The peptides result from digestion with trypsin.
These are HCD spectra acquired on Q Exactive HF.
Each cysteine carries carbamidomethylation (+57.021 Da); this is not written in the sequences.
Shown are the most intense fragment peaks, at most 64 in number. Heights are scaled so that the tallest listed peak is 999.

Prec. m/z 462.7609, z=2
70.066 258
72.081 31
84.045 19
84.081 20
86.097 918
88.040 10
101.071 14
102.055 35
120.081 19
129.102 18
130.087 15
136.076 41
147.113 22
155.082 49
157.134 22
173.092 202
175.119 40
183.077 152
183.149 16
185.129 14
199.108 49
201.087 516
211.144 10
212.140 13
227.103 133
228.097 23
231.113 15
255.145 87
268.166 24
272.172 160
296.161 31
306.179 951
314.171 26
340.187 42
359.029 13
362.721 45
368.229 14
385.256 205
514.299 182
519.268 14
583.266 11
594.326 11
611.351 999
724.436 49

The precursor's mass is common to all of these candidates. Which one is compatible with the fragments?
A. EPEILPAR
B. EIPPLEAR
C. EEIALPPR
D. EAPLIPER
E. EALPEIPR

E, that is, EALPEIPR.

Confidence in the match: 0.99
What each peak is:
y1 175.119
y2 272.172
y3 385.256
y4 514.299
y5 611.351
y5(2+) 306.179
y6 724.436
y6(2+) 362.721
b2 201.087
b3 314.171
y2-NH3 255.145
y3-NH3 368.229
y5-NH3 594.326
b2-H2O 183.077
b3-H2O 296.161
a1 102.055
a2 173.092
int AL-CO 157.134
int LP-CO 183.149
int AL 185.129
int PE-CO 199.108
int LP 211.144
int PE 227.103
int LPE 340.187
P immonium 70.066
E-H2O immonium 84.045
L/I immonium 86.097